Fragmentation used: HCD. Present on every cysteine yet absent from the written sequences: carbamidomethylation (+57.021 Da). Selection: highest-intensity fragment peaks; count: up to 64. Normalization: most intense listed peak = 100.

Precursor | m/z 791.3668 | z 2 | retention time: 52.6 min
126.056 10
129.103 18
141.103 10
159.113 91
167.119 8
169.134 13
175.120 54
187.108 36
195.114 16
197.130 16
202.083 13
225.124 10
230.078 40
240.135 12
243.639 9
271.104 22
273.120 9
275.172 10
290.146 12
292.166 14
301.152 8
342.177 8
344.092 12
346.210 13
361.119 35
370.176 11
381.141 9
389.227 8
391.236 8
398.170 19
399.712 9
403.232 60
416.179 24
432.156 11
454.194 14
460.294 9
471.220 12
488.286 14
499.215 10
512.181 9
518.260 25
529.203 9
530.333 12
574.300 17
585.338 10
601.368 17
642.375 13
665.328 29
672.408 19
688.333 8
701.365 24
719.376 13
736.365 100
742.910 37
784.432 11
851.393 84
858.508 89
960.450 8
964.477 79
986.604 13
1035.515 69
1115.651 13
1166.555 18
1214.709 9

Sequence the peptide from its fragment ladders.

The neutral mass of the precursor (m/z 791.3668, 2+) is 1580.719 Da.

Stepping through the y ions from the C-terminus, beginning from water plus a proton (19.018):
y1 175.120: +156.102 = R
y2 290.146: +115.026 = D
y3 403.232: +113.086 = L/I
y4 518.260: +115.028 = D
y5 665.328: +147.068 = F
y6 736.365: +71.037 = A
y7 851.393: +115.028 = D
y8 964.477: +113.084 = L/I
y9 1035.515: +71.038 = A
y10 1166.555: +131.040 = M
From the last y ion to the whole peptide (MH+): 415.17 = a gap of unknown composition

The b series goes from the N-terminus, and its starting value is a proton (1.007):
b2 187.108: +186.101 = a gap that fits S + V (order open)
b3 301.152: +114.044 = N
b4 416.179: +115.027 = D

Reading, N- to C-terminus: <186.101>NDMALDAFDLDR (unresolved stretches are given as masses). L = Leu or Ile.

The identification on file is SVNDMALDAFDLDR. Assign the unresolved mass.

The gap of 186.101 is SV, calculated 186.100.
Peptide mass: 1580.714 Da (calculated).

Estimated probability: 0.99
Assignments:
159.11 a2
175.12 y1
187.11 b2
202.08 internal ND-CO
230.08 internal ND
273.12 y2-NH3
290.15 y2
301.15 b3
361.12 internal NDM
398.17 b4-H2O
403.23 y3
416.18 b4
432.16 internal NDMA
518.26 y4
665.33 y5
736.37 y6
851.39 y7
964.48 y8
1035.52 y9
1166.56 y10